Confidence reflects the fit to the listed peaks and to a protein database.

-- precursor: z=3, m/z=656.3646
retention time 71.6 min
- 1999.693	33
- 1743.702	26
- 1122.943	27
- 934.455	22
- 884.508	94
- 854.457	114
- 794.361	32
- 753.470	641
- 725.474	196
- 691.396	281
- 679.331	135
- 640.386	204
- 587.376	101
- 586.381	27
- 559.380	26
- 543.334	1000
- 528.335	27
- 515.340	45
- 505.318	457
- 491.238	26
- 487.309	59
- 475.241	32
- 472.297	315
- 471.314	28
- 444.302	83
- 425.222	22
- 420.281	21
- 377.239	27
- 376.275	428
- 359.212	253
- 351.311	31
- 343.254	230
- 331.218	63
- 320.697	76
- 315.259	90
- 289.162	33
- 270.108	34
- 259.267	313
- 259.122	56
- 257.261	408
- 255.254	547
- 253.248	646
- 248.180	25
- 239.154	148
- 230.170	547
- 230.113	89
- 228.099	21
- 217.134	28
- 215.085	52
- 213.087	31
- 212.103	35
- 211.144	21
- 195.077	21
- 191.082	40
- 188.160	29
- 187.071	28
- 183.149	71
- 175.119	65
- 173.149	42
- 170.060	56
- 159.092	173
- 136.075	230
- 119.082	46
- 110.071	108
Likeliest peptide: (tmt)-EIAPIMTQYWEK(tmt)
Match confidence: high
PTMs: a TMT 6/10/11-plex tag on the N-terminus and a TMT 6/10/11-plex tag on K12
Monoisotopic mass: 1966.0640 Da
Neutral mass: 1966.072 Da
Residues the ladder does not order: T7-Q8
Annotation:
136.075,immonium Y
159.092,immonium W
183.149,int(PI-CO)
211.144,int(PI)
212.103,int(TQ-H2O)
230.113,int(TQ)
230.170,cleaved tag
331.218,a1+
359.212,b1+
376.275,y1+
444.302,a2+
472.297,b2+
487.309,y2-H2O+
505.318,y2+
515.340,a3+
543.334,b3+
640.386,b4+
691.396,y3+
725.474,a5+
753.470,b5+
854.457,y4+
884.508,b6+

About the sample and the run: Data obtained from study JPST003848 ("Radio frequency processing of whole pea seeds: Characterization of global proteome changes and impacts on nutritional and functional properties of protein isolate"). The sample under study is from Lathyrus oleraceus subsp. oleraceus. Sample conditions: material: seed protein isolate. Protease used: trypsin. Tandem mass spectra were obtained on Q Exactive.